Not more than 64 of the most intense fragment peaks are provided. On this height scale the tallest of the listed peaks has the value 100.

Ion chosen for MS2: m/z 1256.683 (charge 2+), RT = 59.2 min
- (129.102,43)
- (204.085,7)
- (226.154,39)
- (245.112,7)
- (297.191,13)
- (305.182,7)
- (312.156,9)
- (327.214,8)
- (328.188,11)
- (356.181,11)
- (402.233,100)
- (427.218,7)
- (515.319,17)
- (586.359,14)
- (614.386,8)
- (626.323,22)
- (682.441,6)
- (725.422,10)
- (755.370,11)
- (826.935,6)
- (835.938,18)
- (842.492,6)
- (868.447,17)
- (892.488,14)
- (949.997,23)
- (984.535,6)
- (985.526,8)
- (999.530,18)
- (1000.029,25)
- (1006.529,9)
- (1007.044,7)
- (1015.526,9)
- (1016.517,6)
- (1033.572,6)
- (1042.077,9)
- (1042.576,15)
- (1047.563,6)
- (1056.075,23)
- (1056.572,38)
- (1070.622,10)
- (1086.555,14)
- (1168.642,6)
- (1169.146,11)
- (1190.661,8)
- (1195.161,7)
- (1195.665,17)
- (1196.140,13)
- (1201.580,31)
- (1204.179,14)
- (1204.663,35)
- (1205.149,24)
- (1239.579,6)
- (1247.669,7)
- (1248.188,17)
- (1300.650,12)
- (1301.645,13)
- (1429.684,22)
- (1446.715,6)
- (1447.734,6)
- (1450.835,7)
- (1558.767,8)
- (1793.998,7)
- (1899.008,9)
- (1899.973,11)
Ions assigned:
ion	m/z
int(PK)	226.154
int(PKA)	297.191
y3	305.182
b3	327.214
int(LDV)	328.188
y4	402.233
y5	515.319
y6	614.386
b6	626.323
b7	755.370
b15-H2O++	826.935
b15++	835.938
y8	842.492
b8	868.447
b16++	892.488
b17++	949.997
b18++	999.530
b18++ 13C	1000.029
b9	1015.526
b19-NH3++	1047.563
b19++	1056.075
b19++ 13C	1056.572
b10	1086.555
b21++	1168.642
b21++ 13C	1169.146
b22-H2O++	1195.161
b22-NH3++	1195.665
b11	1201.580
b22++	1204.179
precursor-H2O++	1247.669
precursor-NH3++	1248.188
b12	1300.650
b12 13C	1301.645
b13	1429.684
b17	1899.008
Likeliest peptide: AVRSPDEIFADVEKILDVIPKAS
How sure: 99%
PTMs: none
Molecular formula: C113H186N28O36
Calculated monoisotopic mass: 2511.3585 Da
Matched intensity: 66%
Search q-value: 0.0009
Protein match: Adenylate kinase isoenzyme 1-like (LOC103520645, A0A1S3DKY6)
Protein positions: 101-123

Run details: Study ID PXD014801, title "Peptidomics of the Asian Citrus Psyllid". The sample was sourced from Diaphorina citri. The peptides went into the measurement without being digested by a protease. MS instrument: Orbitrap Fusion Lumos.